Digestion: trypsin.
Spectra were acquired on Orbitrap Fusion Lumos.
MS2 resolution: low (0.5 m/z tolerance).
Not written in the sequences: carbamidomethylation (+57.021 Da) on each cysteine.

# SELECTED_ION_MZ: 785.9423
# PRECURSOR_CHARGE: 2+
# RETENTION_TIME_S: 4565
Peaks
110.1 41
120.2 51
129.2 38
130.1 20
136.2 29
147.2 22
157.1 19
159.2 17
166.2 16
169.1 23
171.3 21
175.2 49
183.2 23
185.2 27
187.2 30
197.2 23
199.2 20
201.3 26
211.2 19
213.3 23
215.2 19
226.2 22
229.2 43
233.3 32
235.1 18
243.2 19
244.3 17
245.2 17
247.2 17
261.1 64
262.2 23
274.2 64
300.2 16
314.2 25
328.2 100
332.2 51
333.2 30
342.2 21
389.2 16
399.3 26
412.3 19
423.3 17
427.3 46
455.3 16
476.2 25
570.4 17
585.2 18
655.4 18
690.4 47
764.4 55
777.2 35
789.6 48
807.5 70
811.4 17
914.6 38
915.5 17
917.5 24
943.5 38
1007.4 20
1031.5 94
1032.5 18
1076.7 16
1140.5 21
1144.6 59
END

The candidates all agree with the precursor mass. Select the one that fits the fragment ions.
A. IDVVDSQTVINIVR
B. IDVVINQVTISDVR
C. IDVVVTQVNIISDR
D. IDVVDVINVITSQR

IDVVINQVTISDVR, candidate B.

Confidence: almost certain, 99%
Annotation:
328.2  b3
1031.5  y9
274.2  y2
1144.6  y10
175.2  y1
789.6  y7
690.4  y6
427.3  b4
229.2  b2
777.2  precursor-H2O++
201.3  a2
399.3  a4
476.2  y4
917.5  y8
211.2  b2-H2O
157.1  y1-H2O
1032.5  y9 13C
389.2  y3
300.2  a3